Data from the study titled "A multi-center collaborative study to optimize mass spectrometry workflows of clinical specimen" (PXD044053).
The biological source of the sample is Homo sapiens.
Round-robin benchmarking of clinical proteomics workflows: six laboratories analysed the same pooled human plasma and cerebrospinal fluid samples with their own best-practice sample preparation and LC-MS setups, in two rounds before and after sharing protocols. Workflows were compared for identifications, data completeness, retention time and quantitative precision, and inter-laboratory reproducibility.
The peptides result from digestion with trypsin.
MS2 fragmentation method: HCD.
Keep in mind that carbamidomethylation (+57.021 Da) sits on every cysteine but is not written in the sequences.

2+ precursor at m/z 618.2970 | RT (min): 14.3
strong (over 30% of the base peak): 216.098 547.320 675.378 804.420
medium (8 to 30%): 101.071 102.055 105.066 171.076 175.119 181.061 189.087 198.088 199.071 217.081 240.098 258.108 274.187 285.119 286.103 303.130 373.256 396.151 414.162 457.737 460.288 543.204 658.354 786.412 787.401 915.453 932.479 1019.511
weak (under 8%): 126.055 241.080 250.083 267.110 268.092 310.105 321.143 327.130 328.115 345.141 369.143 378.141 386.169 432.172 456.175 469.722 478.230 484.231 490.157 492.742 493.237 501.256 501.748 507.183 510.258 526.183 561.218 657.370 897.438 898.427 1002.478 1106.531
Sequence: ESSQEQSSVVR, probability 0.99
Modified residues: none
Calculated monoisotopic mass: 1234.5790 Da
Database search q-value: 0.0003
From protein: Kallikrein-6 (KLK6, Q92876)
Organism: Homo sapiens
Order taken from the database: E1-S2
Ions assigned: {"Imm-Q": 101.07, "a1+": 102.06, "y1+": 175.12, "a2+": 189.09, "internal SQ-H2O": 198.09, "b2-H2O+": 199.07, "internal SQ": 216.10, "b2+": 217.08, "internal QE-H2O": 240.10, "internal QE": 258.11, "y2+": 274.19, "internal SSQ-H2O": 285.12, "b3-H2O+": 286.10, "internal SSQ": 303.13, "internal SQE-H2O": 327.13, "internal SQE": 345.14, "y3+": 373.26, "internal QEQ": 386.17, "b4-H2O+": 414.16, "b4+": 432.17, "y8-H2O++": 457.74, "y4+": 460.29, "y9-H2O++": 501.26, "y9-NH3++": 501.75, "y9++": 510.26, "b5-H2O+": 543.20, "y5+": 547.32, "b5+": 561.22, "y6-H2O+": 657.37, "y6-NH3+": 658.35, "y6+": 675.38, "y7-H2O+": 786.41, "y7-NH3+": 787.40, "y7+": 804.42, "y8-NH3+": 915.45, "y8+": 932.48, "y9-NH3+": 1002.48, "y9+": 1019.51}